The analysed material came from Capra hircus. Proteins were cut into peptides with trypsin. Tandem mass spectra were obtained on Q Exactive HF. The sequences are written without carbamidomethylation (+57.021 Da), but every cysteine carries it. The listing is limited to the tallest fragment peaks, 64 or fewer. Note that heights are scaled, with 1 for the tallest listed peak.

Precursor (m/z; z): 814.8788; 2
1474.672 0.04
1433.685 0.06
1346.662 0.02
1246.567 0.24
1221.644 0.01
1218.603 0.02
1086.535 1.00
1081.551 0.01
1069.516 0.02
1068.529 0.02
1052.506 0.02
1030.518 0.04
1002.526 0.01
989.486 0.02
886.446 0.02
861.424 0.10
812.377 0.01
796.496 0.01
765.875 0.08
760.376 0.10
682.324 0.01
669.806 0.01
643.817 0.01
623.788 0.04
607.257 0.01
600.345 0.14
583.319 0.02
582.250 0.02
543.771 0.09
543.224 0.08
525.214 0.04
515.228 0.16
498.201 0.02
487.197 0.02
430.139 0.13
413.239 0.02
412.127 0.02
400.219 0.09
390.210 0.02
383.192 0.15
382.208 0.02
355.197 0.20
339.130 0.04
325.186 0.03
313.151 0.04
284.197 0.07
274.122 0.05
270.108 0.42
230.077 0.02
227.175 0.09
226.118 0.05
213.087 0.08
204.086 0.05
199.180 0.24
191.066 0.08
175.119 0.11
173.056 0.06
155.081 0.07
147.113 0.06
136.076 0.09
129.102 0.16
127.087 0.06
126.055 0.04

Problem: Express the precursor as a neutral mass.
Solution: 1627.743 Da, obtained as 2 × (m/z − 1.00728).

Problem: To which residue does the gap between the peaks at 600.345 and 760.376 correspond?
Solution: The gap equals 160.031 and corresponds to cysteine (C) with carbamidomethylation, which has a residue mass of 160.031.

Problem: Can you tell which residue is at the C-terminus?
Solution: Arginine, written R.

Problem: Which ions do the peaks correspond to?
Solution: 175.119 y1+ | 390.210 y3+ | 600.345 y5+ | 760.376 y6+ | 861.424 y7+ | 989.486 y8+ | 1086.535 y9+ | 543.771 y9++ | 1246.567 y10+ | 623.788 y10++ | 1474.672 y12+ | 155.081 b2+ | 270.108 b3+ | 383.192 b4+ | 543.224 b5+ | 583.319 y5-NH3+ | 1068.529 y9-H2O+ | 1069.516 y9-NH3+ | 525.214 b5-H2O+ | 127.087 a2+ | 355.197 a4+ | 515.228 a5+ | 213.087 internal PD | 226.118 internal PQ | 274.122 internal LC | 325.186 internal PLN | 487.197 internal CPQT

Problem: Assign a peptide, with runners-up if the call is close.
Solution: GPDLCPQTCPLNTR
Assignment confidence: 0.99